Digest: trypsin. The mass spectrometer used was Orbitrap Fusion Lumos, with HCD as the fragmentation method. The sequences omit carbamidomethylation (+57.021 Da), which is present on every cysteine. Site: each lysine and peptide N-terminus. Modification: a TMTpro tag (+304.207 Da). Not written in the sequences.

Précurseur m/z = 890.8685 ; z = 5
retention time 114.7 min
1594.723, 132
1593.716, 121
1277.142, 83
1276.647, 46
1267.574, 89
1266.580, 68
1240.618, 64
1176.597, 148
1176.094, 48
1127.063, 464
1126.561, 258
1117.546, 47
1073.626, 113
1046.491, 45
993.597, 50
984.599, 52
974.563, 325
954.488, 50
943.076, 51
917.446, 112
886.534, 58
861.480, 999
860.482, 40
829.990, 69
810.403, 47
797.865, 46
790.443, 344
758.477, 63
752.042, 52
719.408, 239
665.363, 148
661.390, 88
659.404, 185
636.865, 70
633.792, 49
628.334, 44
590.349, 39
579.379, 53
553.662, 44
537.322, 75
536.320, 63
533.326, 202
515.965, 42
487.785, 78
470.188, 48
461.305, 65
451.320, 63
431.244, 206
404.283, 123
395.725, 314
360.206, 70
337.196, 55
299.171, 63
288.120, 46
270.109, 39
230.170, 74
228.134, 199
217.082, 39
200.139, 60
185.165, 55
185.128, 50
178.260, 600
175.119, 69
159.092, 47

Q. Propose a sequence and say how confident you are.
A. VEWAALVQAADTLNLAEVPKEPTEGYEHDETFLR, probability 99%

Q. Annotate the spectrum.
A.
imm(W) 159.092
y1 175.119
int. AL 185.128
int. VQ-CO 200.139
int. DT 217.082
int. VQ 228.134
int. ADT-H2O 270.109
int. ADT 288.120
int. VQA 299.171
b1 404.283
b2 533.326
y4 536.320
y10 2+ 633.792
int. PKE 659.404
y5 665.363
b3 719.408
int. EVPK 758.477
b4 790.443
b5 861.480
y7 917.446
b6 974.563
y8 1046.491
b7 1073.626
y16 2+ 1126.561
y16 2+ isotope 1127.063
y17 2+ 1176.094
y18 2+ 1240.618
y10 1266.580
y10 isotope 1267.574
y13 1593.716
y13 isotope 1594.723

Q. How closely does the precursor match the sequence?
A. The calculated m/z equals 890.8671; accordingly, the error equals +1.6 ppm.